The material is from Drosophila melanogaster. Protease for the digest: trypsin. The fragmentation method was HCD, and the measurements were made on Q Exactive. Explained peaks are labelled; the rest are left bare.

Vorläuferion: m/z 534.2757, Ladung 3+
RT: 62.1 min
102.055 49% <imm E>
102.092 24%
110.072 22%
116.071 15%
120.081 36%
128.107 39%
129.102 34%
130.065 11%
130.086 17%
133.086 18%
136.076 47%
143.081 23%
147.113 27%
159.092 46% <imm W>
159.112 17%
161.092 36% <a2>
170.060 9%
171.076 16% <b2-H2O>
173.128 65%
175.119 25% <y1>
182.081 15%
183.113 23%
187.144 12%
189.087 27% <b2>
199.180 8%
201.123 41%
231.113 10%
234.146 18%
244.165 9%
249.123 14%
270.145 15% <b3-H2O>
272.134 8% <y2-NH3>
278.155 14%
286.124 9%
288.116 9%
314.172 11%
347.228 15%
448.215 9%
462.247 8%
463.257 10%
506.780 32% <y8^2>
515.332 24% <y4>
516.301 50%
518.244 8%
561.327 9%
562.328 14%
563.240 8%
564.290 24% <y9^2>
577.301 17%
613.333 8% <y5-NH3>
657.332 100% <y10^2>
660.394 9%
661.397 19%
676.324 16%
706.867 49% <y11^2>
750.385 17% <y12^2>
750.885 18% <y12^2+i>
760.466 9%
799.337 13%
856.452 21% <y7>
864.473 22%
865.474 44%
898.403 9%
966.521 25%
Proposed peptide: TSVWDRPEDLLNR (99%)
Mods: none
Calculated mass: 1599.8005 Da
Mass error: +3.0 ppm
Explained intensity: 36%
Bonds covered: 8 of 12
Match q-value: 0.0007
Precursor neutral mass: 1599.805 Da